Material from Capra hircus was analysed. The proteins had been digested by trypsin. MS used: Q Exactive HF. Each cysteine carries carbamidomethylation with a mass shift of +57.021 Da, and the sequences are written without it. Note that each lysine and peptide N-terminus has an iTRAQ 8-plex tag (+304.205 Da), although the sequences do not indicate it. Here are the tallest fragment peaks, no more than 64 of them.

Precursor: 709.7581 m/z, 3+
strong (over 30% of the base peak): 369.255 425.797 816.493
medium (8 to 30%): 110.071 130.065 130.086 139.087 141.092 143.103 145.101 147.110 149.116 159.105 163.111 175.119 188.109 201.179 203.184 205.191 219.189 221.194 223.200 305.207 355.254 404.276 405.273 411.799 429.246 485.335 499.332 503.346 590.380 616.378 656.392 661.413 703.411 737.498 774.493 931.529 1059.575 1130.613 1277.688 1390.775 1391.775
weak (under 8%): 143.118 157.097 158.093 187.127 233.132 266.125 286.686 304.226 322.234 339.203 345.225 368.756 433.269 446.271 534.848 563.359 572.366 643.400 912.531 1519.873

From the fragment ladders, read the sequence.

The precursor ion at m/z 709.7581 carries charge 3+, so its neutral mass is 2126.252 Da.

y ions read from the C-terminal end; the starting point is water plus a proton (19.018):
y1 175.119: +156.101 = R
y3 345.225: +170.106 = a mass that would fit A + V, or G + L/I
y4 446.271: +101.046 = T
y6 616.378: +170.107 = a mass that would fit A + V, or G + L/I
y7 703.411: +87.033 = S
y8 816.493: +113.082 = L/I
y9 931.529: +115.036 = D
y? 1059.575: +128.046 = a mass that would fit Q, or A + G
y? 1130.613: +71.038 = A
y? 1277.688: +147.075 = F
y? 1390.775: +113.087 = L/I
From the last y ion to the whole peptide (MH+): 736.48 = K(+304.21) with the terminal +304.21

Together the steps give KLFA[128.046 Da]DLS[170.107 Da]T[170.106 Da]R, with each open stretch written as its mass. I and L are not distinguished.

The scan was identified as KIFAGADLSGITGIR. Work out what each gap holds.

128.046: GA, 128.059 by calculation
170.107: GI, 170.106 by calculation
170.106: GI, 170.106 by calculation
Total: 2126.267 Da calculated, 2126.252 Da from the precursor.

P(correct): 99%
Marked peaks: y1 +R 175.119, y3 +GI 345.225, y4 +T 446.271, y6 +GI 616.378, y7 +S 703.411, y8 +L 816.493, y9 +D 931.529, y11 +GA 1059.575, y12 +A 1130.613, y13 +F 1277.688, y14 +I 1390.775, b1 +K 737.498, b1++ 369.255, b2++ +I 425.797, b3++ +F 499.332, b4++ +A 534.848, b5++ +G 563.359, b7++ +AD 656.392, y1-NH3 158.093, y4-NH3 429.246, b6-NH3++ 590.380, y14 isotope 1391.775